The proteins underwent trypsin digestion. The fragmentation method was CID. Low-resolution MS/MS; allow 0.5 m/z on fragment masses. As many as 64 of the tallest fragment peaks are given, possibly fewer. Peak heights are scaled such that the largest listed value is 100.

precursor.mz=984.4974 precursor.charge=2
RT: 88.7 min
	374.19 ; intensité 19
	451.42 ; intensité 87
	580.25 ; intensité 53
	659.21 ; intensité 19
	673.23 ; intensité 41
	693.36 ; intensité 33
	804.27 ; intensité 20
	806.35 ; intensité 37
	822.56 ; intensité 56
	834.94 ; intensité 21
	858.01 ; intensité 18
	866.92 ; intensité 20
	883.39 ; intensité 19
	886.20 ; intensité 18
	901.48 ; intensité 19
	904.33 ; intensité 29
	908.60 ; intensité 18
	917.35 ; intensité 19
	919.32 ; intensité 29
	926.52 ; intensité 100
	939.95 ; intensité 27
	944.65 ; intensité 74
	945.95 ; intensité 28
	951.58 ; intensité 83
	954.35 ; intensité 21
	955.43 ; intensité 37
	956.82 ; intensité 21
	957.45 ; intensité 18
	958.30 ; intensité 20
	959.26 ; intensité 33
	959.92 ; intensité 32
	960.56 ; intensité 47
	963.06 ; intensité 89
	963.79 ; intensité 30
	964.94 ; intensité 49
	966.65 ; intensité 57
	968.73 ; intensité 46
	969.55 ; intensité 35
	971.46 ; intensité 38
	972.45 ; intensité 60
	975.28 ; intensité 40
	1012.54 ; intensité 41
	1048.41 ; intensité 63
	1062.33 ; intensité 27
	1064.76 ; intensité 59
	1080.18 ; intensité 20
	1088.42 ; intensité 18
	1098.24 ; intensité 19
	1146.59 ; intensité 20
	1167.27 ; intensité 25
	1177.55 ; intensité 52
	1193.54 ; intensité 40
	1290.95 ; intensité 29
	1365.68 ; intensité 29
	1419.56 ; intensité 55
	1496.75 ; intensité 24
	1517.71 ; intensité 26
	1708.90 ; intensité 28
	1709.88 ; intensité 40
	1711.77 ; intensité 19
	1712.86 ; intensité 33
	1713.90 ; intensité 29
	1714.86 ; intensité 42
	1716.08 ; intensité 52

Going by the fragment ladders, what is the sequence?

With m/z 984.4974 and charge 2+, the precursor has a neutral mass of 1966.980 Da.

Take water plus a proton (19.018) as the start and read the y series from the C-terminus:
y1 451.42: +432.40 = K(+304.21)
y2 580.25: +128.83 = E
y3 693.36: +113.11 = L/I
y4 822.56: +129.20 = E
y5 951.58: +129.02 = E
y6 1064.76: +113.18 = L/I
y7 1193.54: +128.78 = E
y9 1365.68: +172.14 = a gap (could be A + T, or D + G, in either order)
y10 1496.75: +131.07 = M
Difference between MH+ and the last y ion: 471.24 = an unassigned stretch

b series, N-terminal end first, starting from the mass of a proton (1.007):
b(n) 904.33: +903.32 = an unassigned stretch
b(n) 1146.59: +242.26 = a gap (could be E + L/I, or N + Q, in either order)
b(n) 1517.71: +371.12 = an unassigned stretch
From the last b ion to the whole peptide (MH+ - H2O): 432.27 = K(+304.21)

These singly charged ions give only part of the sequence: <gap 471.24>M<gap 172.14>ELEELEK[TMTpro]. Each L may be isoleucine.

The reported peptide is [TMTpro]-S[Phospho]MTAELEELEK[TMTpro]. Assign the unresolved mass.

[TMTpro]-S[Phospho] accounts for the 471.24 gap (calc. 471.206).
TA accounts for the 172.14 gap (calc. 172.085).
Peptide mass: 1966.982 Da (calculated).

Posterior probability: 99%
Matched peaks: 451.42 -> y1+; 580.25 -> y2+; 693.36 -> y3+; 806.35 -> b5-H3PO4+; 822.56 -> y4+; 904.33 -> b5+; 951.58 -> y5+; 975.28 -> parent-H2O++; 1064.76 -> y6+; 1146.59 -> b7+; 1177.55 -> b8-H3PO4+; 1193.54 -> y7+; 1365.68 -> y9+; 1496.75 -> y10+; 1517.71 -> b10+